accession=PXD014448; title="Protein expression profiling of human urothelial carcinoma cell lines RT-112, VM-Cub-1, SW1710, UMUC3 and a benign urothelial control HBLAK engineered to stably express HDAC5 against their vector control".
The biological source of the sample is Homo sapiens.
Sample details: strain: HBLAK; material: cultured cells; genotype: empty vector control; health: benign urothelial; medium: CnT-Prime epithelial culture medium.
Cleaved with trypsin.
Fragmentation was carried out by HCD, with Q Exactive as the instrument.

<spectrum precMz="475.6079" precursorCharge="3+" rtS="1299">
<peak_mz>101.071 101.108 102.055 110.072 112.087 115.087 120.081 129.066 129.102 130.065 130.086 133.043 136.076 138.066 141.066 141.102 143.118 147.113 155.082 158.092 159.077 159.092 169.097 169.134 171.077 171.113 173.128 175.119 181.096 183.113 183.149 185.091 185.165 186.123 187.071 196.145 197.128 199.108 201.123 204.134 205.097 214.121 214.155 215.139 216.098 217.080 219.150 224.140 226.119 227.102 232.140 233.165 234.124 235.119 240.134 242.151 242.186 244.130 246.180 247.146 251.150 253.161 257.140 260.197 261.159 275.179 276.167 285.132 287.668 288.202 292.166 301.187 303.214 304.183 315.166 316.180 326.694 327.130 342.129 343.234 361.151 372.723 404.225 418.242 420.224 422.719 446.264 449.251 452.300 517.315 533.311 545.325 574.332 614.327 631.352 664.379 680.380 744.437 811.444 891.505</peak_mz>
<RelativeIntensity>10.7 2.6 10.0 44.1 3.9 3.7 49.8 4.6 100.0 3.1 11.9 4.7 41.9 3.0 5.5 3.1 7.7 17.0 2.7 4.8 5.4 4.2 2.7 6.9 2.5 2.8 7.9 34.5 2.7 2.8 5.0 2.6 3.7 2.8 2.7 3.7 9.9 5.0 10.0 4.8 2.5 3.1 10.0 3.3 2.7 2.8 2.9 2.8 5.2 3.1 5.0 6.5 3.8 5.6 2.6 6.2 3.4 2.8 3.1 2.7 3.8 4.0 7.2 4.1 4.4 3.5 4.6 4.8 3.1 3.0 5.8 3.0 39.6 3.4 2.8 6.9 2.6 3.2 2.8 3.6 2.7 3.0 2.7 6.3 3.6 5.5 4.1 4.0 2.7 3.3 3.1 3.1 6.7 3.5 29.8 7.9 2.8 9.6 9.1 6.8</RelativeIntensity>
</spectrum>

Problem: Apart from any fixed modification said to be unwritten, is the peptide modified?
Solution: Yes, the peptide has cyclisation to pyroglutamate on the N-terminus.

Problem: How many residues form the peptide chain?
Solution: 14 residues in total.

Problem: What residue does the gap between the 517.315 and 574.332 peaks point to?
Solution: Difference 57.017, in line with glycine (G) (residue mass 57.021).

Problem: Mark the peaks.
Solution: 101.071 is imm. Q, 112.087 is imm. R-NH3, 158.092 is y1-NH3, 175.119 is y1, 197.128 is a2, 232.140 is y2, 287.668 is y6++, 316.180 is y7++, 372.723 is y8++, 517.315 is y5, 574.332 is y6, 614.327 is y7-NH3, 631.352 is y7, 744.437 is y8

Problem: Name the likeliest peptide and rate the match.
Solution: [-17.0265]-QLRRGSLGGALTGR - fairly high
Likely also present: YKQIFLGGVDKR [z=3] - 292.166 is b2, 303.214 is y2, 418.242 is y3, 420.224 is b3, 533.311 is b4, 680.380 is b5, 891.505 is y8